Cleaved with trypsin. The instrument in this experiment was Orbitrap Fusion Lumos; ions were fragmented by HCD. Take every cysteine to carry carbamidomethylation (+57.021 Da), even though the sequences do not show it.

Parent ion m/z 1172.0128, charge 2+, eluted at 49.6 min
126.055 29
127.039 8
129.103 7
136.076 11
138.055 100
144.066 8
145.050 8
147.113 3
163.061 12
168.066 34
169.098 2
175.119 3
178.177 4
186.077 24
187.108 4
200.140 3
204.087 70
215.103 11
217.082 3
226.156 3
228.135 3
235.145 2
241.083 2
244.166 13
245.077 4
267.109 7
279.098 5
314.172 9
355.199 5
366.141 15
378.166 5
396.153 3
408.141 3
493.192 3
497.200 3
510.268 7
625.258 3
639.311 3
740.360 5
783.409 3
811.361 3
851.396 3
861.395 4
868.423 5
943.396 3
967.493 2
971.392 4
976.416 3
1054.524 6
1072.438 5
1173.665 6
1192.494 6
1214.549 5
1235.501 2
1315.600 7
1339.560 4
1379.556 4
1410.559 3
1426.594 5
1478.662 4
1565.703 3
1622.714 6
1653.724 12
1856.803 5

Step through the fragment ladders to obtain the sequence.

Neutral mass 2342.011 Da (precursor m/z 1172.0128, 2+).

For the y series, read from the C-terminus and start from water plus a proton (19.018):
y1 147.113: +128.095 = K
y2 244.166: +97.053 = P
y4 510.268: +266.102 = a gap that may be E + H (this step gives no order)
y5 639.311: +129.043 = tentatively E
y6 740.360: +101.049 = T
y7 868.423: +128.063 = Q
y8 967.493: +99.070 = V
y9 1054.524: +87.031 = S
y10 1214.549: +160.025 = C(+57.02)
y11 1315.600: +101.051 = T
y12 1478.662: +163.062 = Y
y13 1565.703: +87.041 = S
y14 1622.714: +57.011 = G
Gap from the last y ion to MH+: 720.30 = residues left unassigned

b-ion ladder, read starting at the N-terminus, from a single proton (1.007):
b2 215.103: +214.096 = a gap that may be D + V (this step gives no order)
b3 314.172: +99.069 = V

Given the precursor mass, the b ion at 314.172 and the y ion at 1622.714 break bonds that are 407.14 apart: residues left unassigned

These steps get as far as <gap 214.096>V<gap 407.14>GSYTCSVQT<gap 129.043><gap 266.102>PK, leaving the gaps open.

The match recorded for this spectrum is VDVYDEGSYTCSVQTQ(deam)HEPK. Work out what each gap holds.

214.096 Da is VD, whose residues add up to 214.095.
407.14 Da is YDE, whose residues add up to 407.133.
129.043 Da is Q(deam), whose residues add up to 129.043.
266.102 Da is HE, whose residues add up to 266.102.
Calculated mass 2342.001 Da; observed 2342.011 Da.

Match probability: 99%
Explained peaks: 129.103 = y1-H2O, 136.076 = immonium Y, 147.113 = y1, 187.108 = a2, 215.103 = b2, 226.156 = y2-H2O, 244.166 = y2, 314.172 = b3, 355.199 = y3-H2O, 510.268 = y4, 639.311 = y5, 740.360 = y6, 851.396 = y7-NH3, 868.423 = y7, 967.493 = y8, 1054.524 = y9, 1214.549 = y10, 1315.600 = y11, 1478.662 = y12, 1565.703 = y13, 1622.714 = y14